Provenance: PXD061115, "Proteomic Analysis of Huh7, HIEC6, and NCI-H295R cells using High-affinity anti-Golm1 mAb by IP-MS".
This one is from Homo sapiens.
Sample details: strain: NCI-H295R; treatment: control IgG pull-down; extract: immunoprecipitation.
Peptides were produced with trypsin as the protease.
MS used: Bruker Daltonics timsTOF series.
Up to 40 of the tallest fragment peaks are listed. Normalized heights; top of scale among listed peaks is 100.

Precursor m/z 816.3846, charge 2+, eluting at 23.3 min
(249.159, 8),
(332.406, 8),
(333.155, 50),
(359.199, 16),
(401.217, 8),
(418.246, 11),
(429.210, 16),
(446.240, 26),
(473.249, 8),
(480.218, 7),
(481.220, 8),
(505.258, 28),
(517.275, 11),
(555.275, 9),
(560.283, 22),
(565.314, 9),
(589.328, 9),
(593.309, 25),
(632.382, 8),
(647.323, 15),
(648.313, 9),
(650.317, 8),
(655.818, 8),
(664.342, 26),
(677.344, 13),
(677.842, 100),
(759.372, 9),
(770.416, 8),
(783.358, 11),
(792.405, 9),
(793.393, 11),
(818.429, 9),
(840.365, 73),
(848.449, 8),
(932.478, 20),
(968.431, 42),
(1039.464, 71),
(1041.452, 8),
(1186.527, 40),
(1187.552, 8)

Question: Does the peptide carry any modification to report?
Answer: Yes. To report: deamidation on N9.

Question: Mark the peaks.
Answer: 505.26 = y5 | 783.36 = y7 +N(+0.98)Y | 840.37 = y8 +G | 968.43 = y9 +Q | 1039.46 = y10 +A | 1186.53 = y11 +F | 650.32 = y12^2 +L | 333.16 = b3 +FNA | 446.24 = b4 +L | 593.31 = b5 +F | 664.34 = b6 +A | 792.41 = b7 +Q | 429.21 = b4-NH3 | 647.32 = b6-NH3 | 418.25 = a4 | 565.31 = a5

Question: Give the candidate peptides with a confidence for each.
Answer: FNALFAQGN(+0.98)YSEAAK [0.95]

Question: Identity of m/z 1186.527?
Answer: m/z 1186.527 is y11: the last 11 residues (FAQGNYSEAAK), charge 1+.

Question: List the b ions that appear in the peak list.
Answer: b3, b4, b5, b6 and b7.

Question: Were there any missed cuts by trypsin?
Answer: No missed sites.

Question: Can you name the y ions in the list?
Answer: y5, y7, y8, y9, y10, y11 and y12.